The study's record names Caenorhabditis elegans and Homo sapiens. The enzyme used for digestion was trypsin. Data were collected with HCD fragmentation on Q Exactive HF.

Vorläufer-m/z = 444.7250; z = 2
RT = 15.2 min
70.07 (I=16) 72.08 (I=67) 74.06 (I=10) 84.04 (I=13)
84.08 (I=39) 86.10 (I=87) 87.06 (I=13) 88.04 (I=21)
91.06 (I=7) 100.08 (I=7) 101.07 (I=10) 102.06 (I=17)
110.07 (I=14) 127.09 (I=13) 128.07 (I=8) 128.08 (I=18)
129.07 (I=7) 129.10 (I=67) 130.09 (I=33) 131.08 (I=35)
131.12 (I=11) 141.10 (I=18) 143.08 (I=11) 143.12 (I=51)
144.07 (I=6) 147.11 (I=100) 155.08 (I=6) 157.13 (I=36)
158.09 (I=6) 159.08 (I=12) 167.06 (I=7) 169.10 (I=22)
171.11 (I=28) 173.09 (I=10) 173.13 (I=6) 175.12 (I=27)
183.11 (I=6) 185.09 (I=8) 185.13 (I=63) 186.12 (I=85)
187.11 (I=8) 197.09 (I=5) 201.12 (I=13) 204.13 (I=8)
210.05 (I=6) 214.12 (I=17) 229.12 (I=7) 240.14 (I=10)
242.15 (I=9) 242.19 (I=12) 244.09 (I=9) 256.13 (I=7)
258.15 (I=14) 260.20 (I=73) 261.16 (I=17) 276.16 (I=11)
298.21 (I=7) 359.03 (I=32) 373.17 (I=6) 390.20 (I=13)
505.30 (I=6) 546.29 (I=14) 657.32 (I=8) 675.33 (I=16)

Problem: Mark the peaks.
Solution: 147.11 [y1]; 186.12 [a2]; 129.10 [y1-H2O]; 72.08 [Imm-V]; 84.08 [Imm-K-NH3]; 130.09 [y1-NH3]; 102.06 [Imm-E]; 214.12 [b2]; 675.33 [y6]; 546.29 [y5]; 258.15 [y2-H2O]; 87.06 [a1]; 84.04 [Imm-E-H2O]; 390.20 [y3]; 276.16 [y2]; 657.32 [y6-H2O]; 373.17 [y3-NH3]; 197.09 [b2-NH3]

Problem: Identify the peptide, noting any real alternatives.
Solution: NVEGVNEK, 99%

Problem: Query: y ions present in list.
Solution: y1, y2, y3, y5 and y6.

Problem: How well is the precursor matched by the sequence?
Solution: From the calculated m/z, 444.7247, an error of +0.7 ppm follows.

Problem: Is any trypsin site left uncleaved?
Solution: There are none.

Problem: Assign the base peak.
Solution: m/z 147.11 is y1: the last residue (K), charge 1+.